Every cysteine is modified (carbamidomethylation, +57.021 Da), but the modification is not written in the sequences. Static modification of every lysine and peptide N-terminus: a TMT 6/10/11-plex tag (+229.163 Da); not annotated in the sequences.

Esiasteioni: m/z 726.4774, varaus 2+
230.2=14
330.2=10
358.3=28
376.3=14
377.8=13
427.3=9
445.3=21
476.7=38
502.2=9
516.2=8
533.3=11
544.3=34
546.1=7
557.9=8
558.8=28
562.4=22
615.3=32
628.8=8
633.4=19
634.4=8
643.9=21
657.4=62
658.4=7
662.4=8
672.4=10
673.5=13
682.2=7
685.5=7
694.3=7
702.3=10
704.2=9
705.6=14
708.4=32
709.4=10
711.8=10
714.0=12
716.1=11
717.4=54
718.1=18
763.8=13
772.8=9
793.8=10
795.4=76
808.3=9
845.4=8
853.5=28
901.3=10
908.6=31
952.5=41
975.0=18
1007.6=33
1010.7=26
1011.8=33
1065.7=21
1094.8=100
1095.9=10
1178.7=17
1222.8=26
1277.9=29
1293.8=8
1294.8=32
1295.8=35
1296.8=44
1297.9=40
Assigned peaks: 795.4 -> y7, 908.6 -> y8, 1007.6 -> y9, 1094.8 -> y10, 358.3 -> b1, 445.3 -> b2, 544.3 -> b3, 657.4 -> b4, 853.5 -> b6, 952.5 -> b7, 1065.7 -> b8, 1178.7 -> b9, 1277.9 -> b10, 427.3 -> b2-H2O, 330.2 -> a1, 516.2 -> a3, 717.4 -> prec-H2O²⁺, 658.4 -> b4 iso1, 1095.9 -> y10 iso1
Peptide matches:
#1 QSVLPVVILVR, 0.99
Mods: only the fixed ones | Calculated mass: 1450.9438 Da | Error: -2.5 ppm | Backbone bonds with an ion: 9 of 10 | Source protein: Leucine-rich repeat and WD repeat-containing protein 1 (LRWD1, Q8BUI3) | Organism: Mus musculus | Residues whose order the peaks leave open: P5-V6

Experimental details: The sample analysed here came from Mus musculus. The study asks which proteins associate with MIR (a SINE transposable element family) in mouse embryonic stem cells. Cell lines expressing biotinylated dCas9 with MIR-targeting sgRNAs were used for CAPTURE2.0 biotin pull-down, and the captured proteins were quantified by TMT-labelled mass spectrometry, with the conditions multiplexed in one run. Protease for the digest: trypsin. Data were collected with CID fragmentation on Orbitrap Eclipse. MS2 resolution: low (0.5 m/z tolerance).